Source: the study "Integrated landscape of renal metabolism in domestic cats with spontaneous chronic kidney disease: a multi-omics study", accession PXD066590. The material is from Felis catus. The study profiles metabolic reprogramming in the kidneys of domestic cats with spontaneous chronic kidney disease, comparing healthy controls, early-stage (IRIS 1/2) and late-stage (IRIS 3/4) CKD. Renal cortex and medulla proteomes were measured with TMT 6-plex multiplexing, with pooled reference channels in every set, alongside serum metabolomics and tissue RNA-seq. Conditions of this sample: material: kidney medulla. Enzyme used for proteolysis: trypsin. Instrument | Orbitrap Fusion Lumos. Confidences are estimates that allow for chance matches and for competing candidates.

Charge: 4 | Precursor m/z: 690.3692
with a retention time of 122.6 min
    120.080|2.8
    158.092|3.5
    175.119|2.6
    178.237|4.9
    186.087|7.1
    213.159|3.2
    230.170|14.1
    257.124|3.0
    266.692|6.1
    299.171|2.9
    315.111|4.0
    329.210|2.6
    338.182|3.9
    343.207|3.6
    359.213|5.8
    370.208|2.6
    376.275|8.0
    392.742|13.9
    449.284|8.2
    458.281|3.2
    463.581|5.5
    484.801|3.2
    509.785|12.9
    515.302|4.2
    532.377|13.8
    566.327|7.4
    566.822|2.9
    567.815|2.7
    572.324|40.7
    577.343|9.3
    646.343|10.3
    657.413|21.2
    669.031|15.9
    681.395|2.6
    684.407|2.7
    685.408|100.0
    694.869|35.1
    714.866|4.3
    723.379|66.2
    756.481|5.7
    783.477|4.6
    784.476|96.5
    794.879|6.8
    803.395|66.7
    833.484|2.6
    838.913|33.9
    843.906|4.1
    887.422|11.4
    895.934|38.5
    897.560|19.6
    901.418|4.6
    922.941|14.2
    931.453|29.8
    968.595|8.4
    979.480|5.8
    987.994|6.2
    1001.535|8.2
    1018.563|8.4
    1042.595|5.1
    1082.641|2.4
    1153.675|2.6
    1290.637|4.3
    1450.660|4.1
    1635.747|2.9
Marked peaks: int AN-28 = 158.092; int AN = 186.087; int IV = 213.159; whole tag = 230.170; int ANA = 257.124; y2^2+ = 266.692; int LAN = 299.171; int C(+57.02)GP = 315.111; b1 = 359.213; int LANA = 370.208; y1 = 376.275; b2 = 458.281; y9^3+ = 463.581; y6^2+ = 509.785; b3 = 515.302; y2 = 532.377; y7^2+ = 566.327; b4 = 572.324; y8^2+ = 646.343; a5 = 657.413; b5 = 685.408; y9^2+ = 694.869; y10-17^2+ = 714.866; y10^2+ = 723.379; a6 = 756.481; b6 = 784.476; y11-17^2+ = 794.879; y11^2+ = 803.395; y4 = 833.484; y12^2+ = 838.913; y13-17^2+ = 887.422; y13^2+ = 895.934; b7 = 897.560; y14-17^2+ = 922.941; y14^2+ = 931.453; b8 = 968.595; y15-17^2+ = 979.480; y15^2+ = 987.994; y6-17 = 1001.535; y6 = 1018.563; b9 = 1082.641; b10 = 1153.675
Possible identities:
* (+229.16)-EVGGIVLANAC(+57.02)GPC(+57.02)IGQWDRK(+229.16) (confidence 0.99)
Formula: C114[13C]8H198N32[15N]2O34S2 | Monoisotopic mass: 2757.4460 Da | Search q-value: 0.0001 | Source protein: Aconitate hydratase, mitochondrial (ACO2, A0ABI8ADN6) | Residues: 445-465 | Precursor neutral mass: 2757.448 Da | Residues the ladder does not order: G16-Q17, W18-D19